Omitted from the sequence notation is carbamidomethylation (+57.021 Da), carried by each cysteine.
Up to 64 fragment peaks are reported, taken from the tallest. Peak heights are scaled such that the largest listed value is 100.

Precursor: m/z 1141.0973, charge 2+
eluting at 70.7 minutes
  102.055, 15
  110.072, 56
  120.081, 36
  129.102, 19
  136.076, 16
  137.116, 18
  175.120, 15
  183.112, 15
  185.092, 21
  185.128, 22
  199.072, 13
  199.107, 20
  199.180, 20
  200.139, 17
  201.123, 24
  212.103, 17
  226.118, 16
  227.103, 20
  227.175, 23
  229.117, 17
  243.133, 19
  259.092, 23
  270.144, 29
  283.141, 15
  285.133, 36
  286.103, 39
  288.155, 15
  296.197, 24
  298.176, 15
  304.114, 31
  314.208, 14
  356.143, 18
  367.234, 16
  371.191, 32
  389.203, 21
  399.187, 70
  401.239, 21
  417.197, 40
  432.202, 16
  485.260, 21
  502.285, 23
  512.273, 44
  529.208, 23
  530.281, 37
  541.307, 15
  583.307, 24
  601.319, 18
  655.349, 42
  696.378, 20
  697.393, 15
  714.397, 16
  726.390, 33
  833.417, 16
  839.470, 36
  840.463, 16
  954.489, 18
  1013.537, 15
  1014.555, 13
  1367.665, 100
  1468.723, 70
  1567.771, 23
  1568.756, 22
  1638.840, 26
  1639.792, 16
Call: ESSLILAVTPANMDLANSDALK(+8)
Reliability: high
PTMs: a heavy SILAC label on K22; Explained intensity: 63%; Cleavages seen: 12 of 21; Protein: Dynamin-2 (DNM2, P50570); Protein positions: 167-188; Taxon: Homo sapiens; Measured neutral mass: 2280.180 Da; Order taken from the database: E1-S3, P10-M13, S18-K22
Labelled peaks: 102.06 -> a1; 137.12 -> y1-H2O; 183.11 -> int SL-H2O; 185.13 -> int LA; 199.07 -> b2-H2O; 199.11 -> int TP; 199.18 -> int LI-CO; 201.12 -> int SL; 227.18 -> int LI; 229.12 -> int DL; 270.14 -> int TPA; 283.14 -> int PAN; 286.10 -> b3-H2O; 288.16 -> int SSL; 296.20 -> int SLI-H2O; 298.18 -> int VTP; 304.11 -> b3; 314.21 -> int SLI; 389.20 -> a4; 399.19 -> b4-H2O; 401.24 -> int SSLI; 417.20 -> b4; 502.29 -> a5; 512.27 -> b5-H2O; 529.21 -> int PANMD; 530.28 -> b5; 541.31 -> y5; 655.35 -> y6; 714.40 -> b7; 726.39 -> y7; 839.47 -> y8; 954.49 -> y9; 1367.67 -> y13; 1468.72 -> y14; 1567.77 -> y15; 1638.84 -> y16

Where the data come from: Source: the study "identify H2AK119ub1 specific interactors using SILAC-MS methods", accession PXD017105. The sample analysed here came from Homo sapiens. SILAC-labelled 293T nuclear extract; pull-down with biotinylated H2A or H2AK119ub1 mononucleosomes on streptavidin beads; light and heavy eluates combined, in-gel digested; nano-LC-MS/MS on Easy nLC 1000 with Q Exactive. Sample conditions: strain: HEK293T; material: nuclear extract pull-down; extract: mononucleosome pull-down, in-gel digest; bait: H2AK119ub1 mononucleosome and unmodified H2A mononucleosome mixed. Protease for the digest: trypsin. Instrument used: Q Exactive. Fragmentation used: HCD.